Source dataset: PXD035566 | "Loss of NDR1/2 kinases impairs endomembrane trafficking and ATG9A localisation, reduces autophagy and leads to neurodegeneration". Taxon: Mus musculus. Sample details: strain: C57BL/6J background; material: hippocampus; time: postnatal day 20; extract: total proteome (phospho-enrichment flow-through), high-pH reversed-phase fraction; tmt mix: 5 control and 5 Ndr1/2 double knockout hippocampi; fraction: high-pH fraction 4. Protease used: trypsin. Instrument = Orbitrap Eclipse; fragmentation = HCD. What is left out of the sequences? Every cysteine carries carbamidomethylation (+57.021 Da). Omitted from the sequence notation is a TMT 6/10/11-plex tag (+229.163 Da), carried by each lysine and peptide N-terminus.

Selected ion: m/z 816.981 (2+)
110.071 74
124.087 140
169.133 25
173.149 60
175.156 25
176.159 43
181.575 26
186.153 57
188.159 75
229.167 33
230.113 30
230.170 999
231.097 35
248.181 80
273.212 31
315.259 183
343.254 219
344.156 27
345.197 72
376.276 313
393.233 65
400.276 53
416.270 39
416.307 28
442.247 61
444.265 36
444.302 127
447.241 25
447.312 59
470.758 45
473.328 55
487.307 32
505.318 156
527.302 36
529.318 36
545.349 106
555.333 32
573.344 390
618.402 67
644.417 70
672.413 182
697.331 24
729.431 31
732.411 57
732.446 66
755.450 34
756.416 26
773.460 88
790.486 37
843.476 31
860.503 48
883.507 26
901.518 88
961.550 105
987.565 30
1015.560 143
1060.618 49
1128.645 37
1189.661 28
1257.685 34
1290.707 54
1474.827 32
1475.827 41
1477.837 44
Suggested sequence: LTEVTQNIEK - 99%
Mods: only the fixed ones | Formula: C66[13C]8H127N15[15N]2O23 | Share of listed intensity explained: 71% | Bond coverage: 9 of 9 | Measured neutral mass: 1631.947 Da | Order taken from the database: none
Ion assignments: int. TQ = 230.113 | cleaved tag = 230.170 | int. TE = 231.097 | a1 = 315.259 | b1 = 343.254 | int. TQN = 344.156 | y1 = 376.276 | a2 = 416.307 | b2 = 444.302 | y2-H2O = 487.307 | y2 = 505.318 | a3 = 545.349 | b3-H2O = 555.333 | b3 = 573.344 | y3 = 618.402 | a4 = 644.417 | b4 = 672.413 | y4 = 732.446 | b5-H2O = 755.450 | b5 = 773.460 | y5-NH3 = 843.476 | y5 = 860.503 | b6-H2O = 883.507 | b6 = 901.518 | y6 = 961.550 | a7 = 987.565 | b7 = 1015.560 | y7 = 1060.618 | b8 = 1128.645 | y8 = 1189.661 | b9 = 1257.685 | y9 = 1290.707